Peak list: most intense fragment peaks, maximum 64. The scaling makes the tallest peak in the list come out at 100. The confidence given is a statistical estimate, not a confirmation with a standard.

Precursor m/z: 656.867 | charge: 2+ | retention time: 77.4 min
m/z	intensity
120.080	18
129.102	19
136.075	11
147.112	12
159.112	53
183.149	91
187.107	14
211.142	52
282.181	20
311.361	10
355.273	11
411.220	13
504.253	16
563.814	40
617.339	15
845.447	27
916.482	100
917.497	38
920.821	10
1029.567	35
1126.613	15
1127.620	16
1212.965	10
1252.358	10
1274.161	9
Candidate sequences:
#1 SVPLAEVLNGWK: 0.99
Modifications: none
Matched intensity: 81%
Backbone bonds with an ion: 7 of 11
Protein: Ribosome maturation protein SDO1/SBDS N-terminal domain-containing protein (ASPBRDRAFT_40953, A0A1L9UNG9)
Residues: 38-49
Order not fixed by the main ion series: S1-V2, E6-V7, N9-W11
Fragment annotation:
916.482 y(8)
183.149 int(PL-CO)
159.112 a(2)
211.142 int(PL)
563.814 y(10) 2+
1029.567 y(9)
845.447 y(7)
282.181 int(PLA)
129.102 y(1)-H2O
504.253 y(4)
1127.620 y(10) 13C
1126.613 y(10)
617.339 y(5)
187.107 b(2)
411.220 int(PLAE)
147.112 y(1)

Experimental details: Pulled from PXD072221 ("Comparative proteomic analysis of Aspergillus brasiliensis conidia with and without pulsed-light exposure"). Organism(s): Aspergillus brasiliensis CBS 101740. Sample conditions: strain: CBS 101740; material: conidia; treatment: pulsed light; dose: 1.24 J/cm2. Protein cleavage by trypsin. Spectrometer: Q Exactive HF.